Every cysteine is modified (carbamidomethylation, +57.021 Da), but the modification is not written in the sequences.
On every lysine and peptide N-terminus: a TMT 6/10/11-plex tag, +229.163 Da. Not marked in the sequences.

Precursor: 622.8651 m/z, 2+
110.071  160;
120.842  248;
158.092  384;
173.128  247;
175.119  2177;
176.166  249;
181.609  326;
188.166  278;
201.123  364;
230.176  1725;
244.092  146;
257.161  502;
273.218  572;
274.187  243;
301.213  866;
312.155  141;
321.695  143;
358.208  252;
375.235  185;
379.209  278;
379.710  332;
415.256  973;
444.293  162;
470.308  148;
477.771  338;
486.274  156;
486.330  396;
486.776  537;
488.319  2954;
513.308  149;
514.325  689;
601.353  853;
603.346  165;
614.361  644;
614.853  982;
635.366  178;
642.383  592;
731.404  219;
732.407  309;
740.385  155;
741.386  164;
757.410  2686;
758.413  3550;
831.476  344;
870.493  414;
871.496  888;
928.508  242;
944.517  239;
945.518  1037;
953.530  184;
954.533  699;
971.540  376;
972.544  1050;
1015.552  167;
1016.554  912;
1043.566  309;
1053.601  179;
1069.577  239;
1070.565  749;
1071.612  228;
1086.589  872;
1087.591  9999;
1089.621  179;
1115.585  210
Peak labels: y1+ (175.119); y2+ (274.187); y3+ (375.235); y4+ (488.319); y5+ (603.346); y6+ (731.404); y8+ (944.517); b2+ (415.256); b3+ (514.325); b4+ (642.383); b5+ (757.410); b6+ (870.493); b7+ (971.540); y1-NH3+ (158.092); y2-NH3+ (257.161); y3-NH3+ (358.208); y4-H2O+ (470.308); b5-NH3+ (740.385); b7-H2O+ (953.530); a3+ (486.330)
Top hit: ANVQDLTVR
Reliability: firm
Modifications: only the fixed ones | Chemical formula: C50[13C]4H94N15[15N]O17 | Calculated mass: 1243.7087 Da | Error: +5.5 ppm | Matched intensity: 30% | Species: Escherichia coli | Measured neutral mass: 1243.716 Da | Peptide ends: one end was not made by the enzyme | Residues the ladder does not order: none

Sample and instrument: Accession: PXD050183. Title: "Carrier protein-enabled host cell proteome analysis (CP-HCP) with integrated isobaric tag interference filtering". The sample comes from Escherichia coli. Conditions of this sample: strain: DH5-alpha; material: cell lysate digest; medium: LB broth. Digestion of the proteins employed trypsin. Spectra were recorded on Orbitrap Fusion using HCD fragmentation.